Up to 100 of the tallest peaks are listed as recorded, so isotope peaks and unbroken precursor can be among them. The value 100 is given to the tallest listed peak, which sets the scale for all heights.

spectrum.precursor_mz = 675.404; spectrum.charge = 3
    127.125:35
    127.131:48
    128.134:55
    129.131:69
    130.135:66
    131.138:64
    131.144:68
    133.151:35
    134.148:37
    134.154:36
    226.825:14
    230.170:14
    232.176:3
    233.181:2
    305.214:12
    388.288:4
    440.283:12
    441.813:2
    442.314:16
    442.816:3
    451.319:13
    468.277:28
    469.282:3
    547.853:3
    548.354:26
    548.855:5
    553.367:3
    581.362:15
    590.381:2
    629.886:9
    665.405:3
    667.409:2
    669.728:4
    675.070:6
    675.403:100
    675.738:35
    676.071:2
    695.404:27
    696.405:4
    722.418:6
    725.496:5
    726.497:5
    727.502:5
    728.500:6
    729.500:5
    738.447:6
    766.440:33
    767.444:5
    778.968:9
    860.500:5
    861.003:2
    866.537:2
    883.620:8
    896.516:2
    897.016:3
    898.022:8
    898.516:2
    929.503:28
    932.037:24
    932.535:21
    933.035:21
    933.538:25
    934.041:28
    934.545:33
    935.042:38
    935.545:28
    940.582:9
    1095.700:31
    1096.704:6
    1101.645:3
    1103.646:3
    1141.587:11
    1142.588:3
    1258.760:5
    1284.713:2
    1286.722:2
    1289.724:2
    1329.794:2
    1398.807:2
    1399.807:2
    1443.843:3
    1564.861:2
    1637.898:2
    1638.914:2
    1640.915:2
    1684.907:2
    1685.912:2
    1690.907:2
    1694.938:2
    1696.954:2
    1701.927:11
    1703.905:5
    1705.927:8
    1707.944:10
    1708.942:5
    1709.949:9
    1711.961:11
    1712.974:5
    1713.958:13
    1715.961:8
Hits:
1. [+304.2071]-YLNAYPDK[+304.2071]K[+304.2071] [0.99]
Modified residues: a TMTpro tag on the N-terminus, a TMTpro tag on K8 and a TMTpro tag on K9 | Calculated monoisotopic mass: 2023.1924 Da | Intensity explained: 69% | Protein match: Fused isobutyryl-CoA mutase (icmF, Q6MLZ8) | Protein positions: 221-229 | Species: Bdellovibrio bacteriovorus | Observed mass: 2023.190 Da
Labelled peaks: 451.319 y1+; 883.620 y2+; 442.314 y2++; 1095.700 y4+; 548.354 y4++; 1258.760 y5+; 629.886 y5++; 1329.794 y6+; 665.405 y6++; 1443.843 y7+; 778.968 y8++; 468.277 b1+; 581.362 b2+; 695.404 b3+; 766.440 b4+; 929.503 b5+; 1141.587 b7+; 440.283 a1+; 553.367 a2+; 667.409 a3+; 738.447 a4+; 669.728 p-NH3+++; 675.403 p+++; 305.214 whole tag; 127.125 reporter ion; 127.131 reporter ion; 128.134 reporter ion; 129.131 reporter ion; 130.135 reporter ion; 131.138 reporter ion; 131.144 reporter ion; 133.151 reporter ion; 134.148 reporter ion; 134.154 reporter ion; 442.816 y2++ 13C; 469.282 b1+ 13C; 548.855 y4++ 13C; 675.738 p+++ 13C; 676.071 p+++ 13C2; 696.405 b3+ 13C; 767.444 b4+ 13C; 1096.704 y4+ 13C; 1142.588 b7+ 13C

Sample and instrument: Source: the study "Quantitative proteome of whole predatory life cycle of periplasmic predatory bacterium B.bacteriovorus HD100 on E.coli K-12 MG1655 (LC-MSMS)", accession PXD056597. Taxonomy: Bdellovibrio bacteriovorus HD100. Cell pellets boiled in SDS/DTT, SP3 cleanup, trypsin digestion, TMTpro 18-plex labelling with pooled reference, high-pH reversed-phase prefractionation into 9 pools, nano-LC C18 DDA on Orbitrap with HCD. Sample conditions: strain: HD100 and K-12 MG1655; material: cell pellet; genotype: wild type; medium: Ca/HEPES buffer. Digestion enzyme: trypsin. Instrument = Orbitrap Fusion Lumos.